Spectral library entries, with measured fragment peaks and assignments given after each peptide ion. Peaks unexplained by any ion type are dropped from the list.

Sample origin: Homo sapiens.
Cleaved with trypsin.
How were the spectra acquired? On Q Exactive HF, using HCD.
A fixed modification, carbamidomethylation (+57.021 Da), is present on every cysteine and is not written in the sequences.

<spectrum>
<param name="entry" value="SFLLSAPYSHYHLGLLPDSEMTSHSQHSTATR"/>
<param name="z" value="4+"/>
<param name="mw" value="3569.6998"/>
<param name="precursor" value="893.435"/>
<mz>120.08 136.08 175.12 199.18 201.12 207.11 227.18 235.11 261.16 276.17 348.19 535.28 672.33 780.35 800.41 886.39 942.94 984.80 1008.47 1024.51 1027.98 1037.49 1075.19 1084.52 1111.54 1112.89 1153.06 1153.55 1212.59</mz>
<h>23 8 8 16 8 60 7 100 8 8 76 8 9 14 7 54 10 71 27 12 25 70 42 14 10 13 15 24 8</h>
<ion>"F immonium" "Y immonium" "y1" "internal LL-CO" "internal LS" "a2" "internal LL" "b2" "internal FL" "y2" "b3" "y5" "y6" "y14 2+" "y7" "y16 2+" "y17 2+" "y26 3+" "y27 3+" "y9" "y19 2+" "y28 3+" "y29 3+" "y20 2+" "y10" "y30 3+" "y21 2+" "y21 2+ iso1" "y11"</ion>
</spectrum>
Estimated confidence: secure, 99%

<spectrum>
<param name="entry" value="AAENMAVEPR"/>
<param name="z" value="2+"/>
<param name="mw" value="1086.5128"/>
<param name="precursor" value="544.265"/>
<mz>102.06 115.09 143.08 158.09 175.12 255.15 272.17 386.16 401.21 500.28 571.32 702.37 816.40 945.44</mz>
<h>33 55 49 13 55 12 100 13 27 40 87 44 51 13</h>
<ion>"E immonium" "a2" "b2" "y1-NH3" "y1" "y2-NH3" "y2" "b4" "y3" "y4" "y5" "y6" "y7" "y8"</ion>
</spectrum>
Estimated confidence: secure, 99%